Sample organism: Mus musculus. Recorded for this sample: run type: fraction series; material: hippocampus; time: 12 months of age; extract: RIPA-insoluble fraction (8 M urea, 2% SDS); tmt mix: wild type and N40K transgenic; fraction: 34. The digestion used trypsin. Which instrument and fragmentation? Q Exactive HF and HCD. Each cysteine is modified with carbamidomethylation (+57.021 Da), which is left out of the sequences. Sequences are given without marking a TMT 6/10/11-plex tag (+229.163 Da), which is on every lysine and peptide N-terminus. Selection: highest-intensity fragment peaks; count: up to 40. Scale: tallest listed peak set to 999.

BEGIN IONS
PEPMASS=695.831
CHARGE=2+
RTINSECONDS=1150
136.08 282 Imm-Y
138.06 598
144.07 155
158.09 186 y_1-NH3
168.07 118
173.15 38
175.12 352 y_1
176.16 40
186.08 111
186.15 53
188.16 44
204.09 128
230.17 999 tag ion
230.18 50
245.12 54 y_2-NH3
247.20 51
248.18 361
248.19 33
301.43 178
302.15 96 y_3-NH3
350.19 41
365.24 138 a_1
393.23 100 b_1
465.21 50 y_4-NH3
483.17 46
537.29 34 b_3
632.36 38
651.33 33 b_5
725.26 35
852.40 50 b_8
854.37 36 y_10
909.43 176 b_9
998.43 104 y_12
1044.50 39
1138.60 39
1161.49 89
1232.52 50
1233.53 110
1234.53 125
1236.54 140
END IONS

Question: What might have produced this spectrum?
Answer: YGSGGGSGGYGSR (0.99)

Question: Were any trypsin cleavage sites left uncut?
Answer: None were missed.

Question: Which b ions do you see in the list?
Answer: b1, b3, b5, b8 and b9.

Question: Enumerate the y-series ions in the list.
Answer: y1, y10 and y12.